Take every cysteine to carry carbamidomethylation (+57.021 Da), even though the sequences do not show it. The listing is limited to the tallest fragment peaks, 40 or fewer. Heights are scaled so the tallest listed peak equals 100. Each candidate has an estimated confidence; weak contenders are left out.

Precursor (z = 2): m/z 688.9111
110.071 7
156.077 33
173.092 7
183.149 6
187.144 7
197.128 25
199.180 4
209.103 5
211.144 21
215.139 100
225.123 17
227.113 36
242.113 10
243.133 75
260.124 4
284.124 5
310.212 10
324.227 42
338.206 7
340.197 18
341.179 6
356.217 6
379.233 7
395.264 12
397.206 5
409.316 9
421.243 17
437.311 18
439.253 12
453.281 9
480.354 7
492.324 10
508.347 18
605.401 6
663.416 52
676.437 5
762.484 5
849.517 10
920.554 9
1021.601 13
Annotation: {"110.07": "immonium H", "156.08": "y1", "173.09": "TA internal", "183.15": "PL-28 internal", "197.13": "VP internal", "209.10": "y2-18", "211.14": "PL internal", "215.14": "a2", "225.12": "b2-18", "227.11": "y2", "242.11": "TAS-18 internal", "243.13": "b2", "260.12": "TAS internal", "310.21": "VPL internal", "324.23": "PLL internal", "338.21": "b3-18", "340.20": "y3", "356.22": "b3", "437.31": "PLLI internal", "439.25": "b4-18", "453.28": "y4", "508.35": "PLLIA internal", "663.42": "y6", "762.48": "y7", "849.52": "y8", "920.55": "y9", "1021.60": "y10"}
Possible identities: {"ELITASVPLLIAH": "confident"}
Modified residues: none | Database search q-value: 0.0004 | Neutral mass: 1375.808 Da | Stretches of unproven order: E1-L2, P8-L9

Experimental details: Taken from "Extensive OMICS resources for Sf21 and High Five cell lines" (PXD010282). Organisms in this study: Spodoptera frugiperda and Trichoplusia ni. Conditions of this sample: strain: Sf21; material: cells; extract: tryptic peptides, high pH reversed-phase prefractionated; method: MaxQuant Andromeda peak list, HCD FTMS. Peptides were generated by digestion with trypsin. The software merged each recognised isotope cluster into one peak at charge 1.